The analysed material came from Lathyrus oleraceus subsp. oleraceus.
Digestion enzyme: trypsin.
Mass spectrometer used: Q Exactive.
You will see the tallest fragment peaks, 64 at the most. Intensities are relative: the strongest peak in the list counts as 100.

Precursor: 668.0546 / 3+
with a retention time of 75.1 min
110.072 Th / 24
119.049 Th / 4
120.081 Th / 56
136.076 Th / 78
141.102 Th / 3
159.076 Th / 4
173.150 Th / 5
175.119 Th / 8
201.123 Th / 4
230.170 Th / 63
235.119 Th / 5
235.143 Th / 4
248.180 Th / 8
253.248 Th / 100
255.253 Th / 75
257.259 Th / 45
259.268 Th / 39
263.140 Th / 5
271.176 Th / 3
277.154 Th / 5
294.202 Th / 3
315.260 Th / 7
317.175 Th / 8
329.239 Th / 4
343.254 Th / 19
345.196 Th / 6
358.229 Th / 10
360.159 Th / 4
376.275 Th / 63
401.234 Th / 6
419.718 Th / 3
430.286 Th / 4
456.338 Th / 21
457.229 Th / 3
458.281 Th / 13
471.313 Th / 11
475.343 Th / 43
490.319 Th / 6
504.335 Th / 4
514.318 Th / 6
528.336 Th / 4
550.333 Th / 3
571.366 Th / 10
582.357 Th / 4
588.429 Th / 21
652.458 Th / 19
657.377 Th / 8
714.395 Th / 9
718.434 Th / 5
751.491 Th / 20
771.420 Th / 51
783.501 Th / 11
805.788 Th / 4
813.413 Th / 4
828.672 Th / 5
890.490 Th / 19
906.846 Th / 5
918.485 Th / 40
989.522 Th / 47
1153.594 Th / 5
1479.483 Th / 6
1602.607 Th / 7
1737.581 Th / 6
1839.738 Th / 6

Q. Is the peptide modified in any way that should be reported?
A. Yes, as follows: a TMT 6/10/11-plex tag on the N-terminus and a TMT 6/10/11-plex tag on K14.

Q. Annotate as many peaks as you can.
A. 120.081 [imm F], 136.076 [imm Y], 230.170 [intact tag], 235.143 [internal YV-CO], 263.140 [internal YV], 277.154 [internal YL], 358.229 [b1], 376.275 [y1], 471.313 [b2], 475.343 [y2], 528.336 [b3], 588.429 [y3], 657.377 [b4], 714.395 [b5], 751.491 [y4], 771.420 [b6], 890.490 [a7], 918.485 [b7], 989.522 [b8]

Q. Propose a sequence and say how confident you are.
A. (+229.16)-QLGEGGFAYVYLVK(+229.16) (99%)

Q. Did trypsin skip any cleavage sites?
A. Missed sites: 0.

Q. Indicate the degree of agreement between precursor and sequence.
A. Expected m/z 668.0520; deviation +3.9 ppm.

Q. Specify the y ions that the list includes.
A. y1, y2, y3 and y4.

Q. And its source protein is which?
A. non-specific serine/threonine protein kinase (KIW84_041521, A0A9D4XAA1, Pisum sativum), residues 33 to 46.